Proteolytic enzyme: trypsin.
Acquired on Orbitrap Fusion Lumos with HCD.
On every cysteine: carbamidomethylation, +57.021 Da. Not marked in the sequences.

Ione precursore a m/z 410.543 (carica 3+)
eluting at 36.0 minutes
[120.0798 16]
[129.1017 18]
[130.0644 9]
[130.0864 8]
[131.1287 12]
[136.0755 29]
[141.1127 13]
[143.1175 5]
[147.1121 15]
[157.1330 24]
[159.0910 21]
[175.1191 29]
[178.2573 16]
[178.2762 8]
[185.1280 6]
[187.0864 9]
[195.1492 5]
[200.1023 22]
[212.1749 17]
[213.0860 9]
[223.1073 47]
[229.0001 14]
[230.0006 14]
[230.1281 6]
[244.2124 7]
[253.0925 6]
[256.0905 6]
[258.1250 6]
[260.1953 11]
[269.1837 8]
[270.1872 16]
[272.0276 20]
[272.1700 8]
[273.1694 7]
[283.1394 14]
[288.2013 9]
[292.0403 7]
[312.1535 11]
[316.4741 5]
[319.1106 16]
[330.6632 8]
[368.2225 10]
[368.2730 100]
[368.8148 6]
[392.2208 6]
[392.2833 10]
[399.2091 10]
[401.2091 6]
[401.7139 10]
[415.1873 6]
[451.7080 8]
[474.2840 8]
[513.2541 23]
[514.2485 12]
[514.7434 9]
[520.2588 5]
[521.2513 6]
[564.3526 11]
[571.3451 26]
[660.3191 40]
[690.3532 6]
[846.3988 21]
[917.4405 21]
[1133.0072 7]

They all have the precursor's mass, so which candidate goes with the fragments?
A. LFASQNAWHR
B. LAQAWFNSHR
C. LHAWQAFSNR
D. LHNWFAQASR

LAQAWFNSHR, labeled B. For the b and y ions, the match counts are 1 for A, 8 for B, 1 for C and 1 for D.

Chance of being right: 0.99
Peak assignments: 120.0798: immonium F; 157.1330: a2; 159.0910: immonium W; 175.1191: y1; 185.1280: b2; 330.6632: y5++; 399.2091: y3; 415.1873: y6-NH3++; 513.2541: y4; 514.2485: y8-H2O++; 660.3191: y5; 846.3988: y6; 917.4405: y7